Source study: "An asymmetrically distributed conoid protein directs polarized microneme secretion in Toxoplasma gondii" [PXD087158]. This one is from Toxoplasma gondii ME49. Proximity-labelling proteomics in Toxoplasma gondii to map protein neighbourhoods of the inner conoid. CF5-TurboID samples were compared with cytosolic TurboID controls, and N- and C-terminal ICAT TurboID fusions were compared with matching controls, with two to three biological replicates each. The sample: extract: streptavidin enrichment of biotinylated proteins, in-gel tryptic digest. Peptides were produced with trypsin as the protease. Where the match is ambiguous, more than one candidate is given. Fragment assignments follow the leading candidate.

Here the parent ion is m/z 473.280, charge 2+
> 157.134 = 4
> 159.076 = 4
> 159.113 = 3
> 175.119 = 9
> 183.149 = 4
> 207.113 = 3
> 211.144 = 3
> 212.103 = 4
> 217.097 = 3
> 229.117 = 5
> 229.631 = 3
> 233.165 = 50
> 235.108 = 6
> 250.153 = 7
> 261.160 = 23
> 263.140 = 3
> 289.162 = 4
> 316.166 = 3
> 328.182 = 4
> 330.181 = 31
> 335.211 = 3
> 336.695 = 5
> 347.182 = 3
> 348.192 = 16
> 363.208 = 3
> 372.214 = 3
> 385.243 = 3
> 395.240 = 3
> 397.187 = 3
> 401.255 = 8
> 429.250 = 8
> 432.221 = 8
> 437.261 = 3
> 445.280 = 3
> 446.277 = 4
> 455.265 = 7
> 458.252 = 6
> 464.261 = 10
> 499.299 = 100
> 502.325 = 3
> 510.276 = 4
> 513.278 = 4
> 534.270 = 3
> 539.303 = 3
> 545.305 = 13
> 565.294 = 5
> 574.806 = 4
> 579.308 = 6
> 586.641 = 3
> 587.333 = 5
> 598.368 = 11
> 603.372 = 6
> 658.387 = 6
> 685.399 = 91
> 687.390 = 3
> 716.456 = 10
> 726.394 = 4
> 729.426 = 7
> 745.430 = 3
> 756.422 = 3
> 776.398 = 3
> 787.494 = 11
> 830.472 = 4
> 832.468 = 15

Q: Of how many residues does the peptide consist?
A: It has 9 residues.

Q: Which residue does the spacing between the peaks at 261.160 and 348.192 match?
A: Observed 87.032, residue mass 87.032, matched to serine (S).

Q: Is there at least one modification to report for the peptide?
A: No modifications to list.

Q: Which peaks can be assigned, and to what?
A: {"175.12": "y1 +R", "289.16": "y3 +GG", "499.30": "y5 +PL", "250.15": "y5 2+", "598.37": "y6 +V", "685.40": "y7 +S", "832.47": "y8 +F", "261.16": "b2 +LF", "348.19": "b3 +S", "330.18": "b3-H2O", "429.25": "b4-H2O", "233.17": "a2", "183.15": "int(PL-CO)", "207.11": "int(FS-CO)", "211.14": "int(PL)", "217.10": "int(FS-H2O)", "235.11": "int(FS)"}

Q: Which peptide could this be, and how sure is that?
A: LFSVPLGGR, very high
Probably mixed in: GTALTELLK (2+, m/z 473.29): b2 159.08, y4 502.33, y5 603.37, y6 716.46, y7 787.49